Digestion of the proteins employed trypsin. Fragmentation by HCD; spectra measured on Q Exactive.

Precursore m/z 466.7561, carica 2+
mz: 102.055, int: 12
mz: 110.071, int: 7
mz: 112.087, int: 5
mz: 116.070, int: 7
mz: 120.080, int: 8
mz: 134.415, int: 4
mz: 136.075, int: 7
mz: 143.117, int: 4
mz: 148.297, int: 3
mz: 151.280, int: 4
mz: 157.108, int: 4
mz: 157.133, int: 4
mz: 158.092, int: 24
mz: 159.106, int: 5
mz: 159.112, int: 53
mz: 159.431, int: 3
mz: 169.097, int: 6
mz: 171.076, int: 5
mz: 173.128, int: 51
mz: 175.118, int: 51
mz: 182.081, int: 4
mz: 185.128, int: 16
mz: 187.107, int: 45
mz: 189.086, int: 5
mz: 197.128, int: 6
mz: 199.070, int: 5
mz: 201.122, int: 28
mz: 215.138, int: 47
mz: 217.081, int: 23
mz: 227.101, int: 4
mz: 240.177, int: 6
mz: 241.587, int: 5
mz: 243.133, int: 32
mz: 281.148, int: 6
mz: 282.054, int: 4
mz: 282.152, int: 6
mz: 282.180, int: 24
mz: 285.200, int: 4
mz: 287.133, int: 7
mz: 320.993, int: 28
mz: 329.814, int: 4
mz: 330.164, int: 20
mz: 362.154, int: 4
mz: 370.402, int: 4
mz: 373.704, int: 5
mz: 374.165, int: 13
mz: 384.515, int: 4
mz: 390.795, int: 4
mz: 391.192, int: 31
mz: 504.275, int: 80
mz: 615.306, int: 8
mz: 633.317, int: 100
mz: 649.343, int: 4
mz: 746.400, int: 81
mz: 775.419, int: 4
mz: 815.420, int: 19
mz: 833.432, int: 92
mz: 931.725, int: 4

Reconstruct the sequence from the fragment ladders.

The precursor is at m/z 466.7561, its charge is 2+, and its neutral mass is 931.498 Da.

y fragments, read from the C-terminus, starting with one water and one proton (19.018):
y1 175.118: +156.100 = R
y3 391.192: +216.074 = a gap that fits D + T, or E + S (order open)
y4 504.275: +113.083 = L/I
y5 633.317: +129.042 = E
y6 746.400: +113.083 = L/I
y7 833.432: +87.032 = S
Last y -> MH+ (whole peptide): 99.07 = V

Partial sequence: VSLEL<gap 216.074>R. Mass does not tell L from I, so L stands for either.

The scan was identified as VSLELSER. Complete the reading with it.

The gap of 216.074 is SE, calculated 216.075.
Whole peptide: calculated 931.497 Da, measured 931.498.

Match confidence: near certain
Fragment assignments:
imm(E) 102.055
imm(R-NH3) 112.087
y1-H2O 157.108
y1-NH3 158.092
a2 159.112
b2-H2O 169.097
int. SL-CO 173.128
y1 175.118
b2 187.107
int. SE-CO 189.086
int. SE-H2O 199.070
int. SL 201.122
int. LE-CO 215.138
int. SE 217.081
int. LE 243.133
b3-H2O 282.180
y2-NH3 287.133
int. SLE 330.164
y6^2 373.704
y3-NH3 374.165
y3 391.192
y4 504.275
y5-H2O 615.306
y5 633.317
y6 746.400
y7-H2O 815.420
y7 833.432